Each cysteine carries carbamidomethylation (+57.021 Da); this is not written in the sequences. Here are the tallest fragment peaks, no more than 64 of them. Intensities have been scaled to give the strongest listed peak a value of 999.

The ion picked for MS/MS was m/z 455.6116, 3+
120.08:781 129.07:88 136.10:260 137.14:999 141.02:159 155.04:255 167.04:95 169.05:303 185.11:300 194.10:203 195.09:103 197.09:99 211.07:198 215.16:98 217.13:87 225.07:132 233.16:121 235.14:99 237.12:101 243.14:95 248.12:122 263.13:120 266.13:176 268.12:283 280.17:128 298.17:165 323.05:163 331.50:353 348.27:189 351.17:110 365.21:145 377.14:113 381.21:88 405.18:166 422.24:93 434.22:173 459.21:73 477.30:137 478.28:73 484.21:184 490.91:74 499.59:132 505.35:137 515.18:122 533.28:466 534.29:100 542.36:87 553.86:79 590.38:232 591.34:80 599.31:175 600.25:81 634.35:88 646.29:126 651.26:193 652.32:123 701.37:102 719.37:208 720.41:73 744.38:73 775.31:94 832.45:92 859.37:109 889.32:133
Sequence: K(+8.01)EPAVLELEGK(+8.01)K(+8.01) [99%]
PTMs: a heavy SILAC label on K1, a heavy SILAC label on K11 and a heavy SILAC label on K12; Molecular formula: C42[13C]18H105N9[15N]6O19; Calculated mass: 1363.8137 Da; Precursor error: -0.5 ppm; Intensity explained: 32%; Protein: Adenylyl cyclase-associated protein 1 (CAP1, Q01518); Location: 317-328; Precursor neutral mass: 1363.813 Da; Residues the ladder does not order: K1-E2, P3-A4, G10-K11
Marked peaks:
- 155.04: y1 +K(+8.01)
- 348.27: y3 +GK(+8.01)
- 477.30: y4 +E
- 590.38: y5 +L
- 719.37: y6 +E
- 832.45: y7 +L
- 266.13: b2 +K(+8.01)E
- 434.22: b4 +PA
- 533.28: b5 +V
- 646.29: b6 +L
- 137.14: y1-H2O
- 459.21: y4-H2O
- 248.12: b2-H2O
- 534.29: b5 13C
- 591.34: y5 13C
- 720.41: y6 13C

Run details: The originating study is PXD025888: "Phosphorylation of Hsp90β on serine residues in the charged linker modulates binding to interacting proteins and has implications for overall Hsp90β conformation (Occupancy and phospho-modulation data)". In terms of species, the sample is from Homo sapiens. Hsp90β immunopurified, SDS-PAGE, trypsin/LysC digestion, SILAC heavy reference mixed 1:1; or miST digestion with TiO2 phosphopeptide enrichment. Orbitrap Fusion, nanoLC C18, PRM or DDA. Note that the instrument was Orbitrap Fusion. MS2 resolution: low (0.5 m/z tolerance).